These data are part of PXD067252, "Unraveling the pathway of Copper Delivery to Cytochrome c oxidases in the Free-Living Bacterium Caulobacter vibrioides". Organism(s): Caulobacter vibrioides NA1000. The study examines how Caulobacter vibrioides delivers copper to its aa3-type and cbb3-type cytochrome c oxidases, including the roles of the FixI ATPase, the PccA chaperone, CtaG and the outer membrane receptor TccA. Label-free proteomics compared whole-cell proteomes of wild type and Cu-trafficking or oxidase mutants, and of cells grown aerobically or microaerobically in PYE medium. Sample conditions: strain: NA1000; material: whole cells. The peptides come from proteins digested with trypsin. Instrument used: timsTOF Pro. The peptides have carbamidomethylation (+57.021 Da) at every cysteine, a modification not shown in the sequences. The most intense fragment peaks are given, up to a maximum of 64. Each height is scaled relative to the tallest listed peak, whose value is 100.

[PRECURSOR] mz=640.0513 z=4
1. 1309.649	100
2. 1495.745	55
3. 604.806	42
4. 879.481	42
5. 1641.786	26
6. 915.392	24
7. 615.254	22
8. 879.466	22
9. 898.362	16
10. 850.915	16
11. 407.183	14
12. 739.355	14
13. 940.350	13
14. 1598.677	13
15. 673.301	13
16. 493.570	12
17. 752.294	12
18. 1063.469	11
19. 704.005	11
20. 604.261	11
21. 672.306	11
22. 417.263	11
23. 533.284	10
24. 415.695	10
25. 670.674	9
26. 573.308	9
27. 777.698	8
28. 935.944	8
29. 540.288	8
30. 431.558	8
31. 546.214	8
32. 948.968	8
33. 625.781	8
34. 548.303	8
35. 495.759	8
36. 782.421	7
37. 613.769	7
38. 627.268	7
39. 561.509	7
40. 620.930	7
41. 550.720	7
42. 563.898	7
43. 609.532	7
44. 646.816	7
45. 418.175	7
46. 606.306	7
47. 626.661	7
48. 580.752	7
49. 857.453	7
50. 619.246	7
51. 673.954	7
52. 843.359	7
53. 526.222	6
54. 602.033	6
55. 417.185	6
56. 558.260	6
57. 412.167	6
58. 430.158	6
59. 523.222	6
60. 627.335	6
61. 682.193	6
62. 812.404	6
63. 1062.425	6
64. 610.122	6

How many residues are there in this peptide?
It contains 21 residues.

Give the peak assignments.
y3+ (417.263); y6+ (782.421); y7+ (879.481); y9++ (540.288); y10++ (604.806); y11+ (1309.649); y12+ (1495.745); b5+ (558.260); b6+ (672.306); b8+ (915.392); y8-H2O++ (495.759); y11-NH3++ (646.816); y12-H2O++ (739.355); b8-NH3+ (898.362); b9-NH3++ (523.222)

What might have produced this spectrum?
DKGEQNWGFWTEAEPHLDNRK
How sure: very high
Lower-ranked matches: -

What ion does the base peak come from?
The peak at m/z 1309.649 is the ion y11+, which here means the last 11 residues (TEAEPHLDNRK), charge 1+.

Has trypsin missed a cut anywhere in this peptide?
No cut occurred after K2 and R20, so the count is 2.

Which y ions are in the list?
y3, y6, y7, y9, y10, y11 and y12.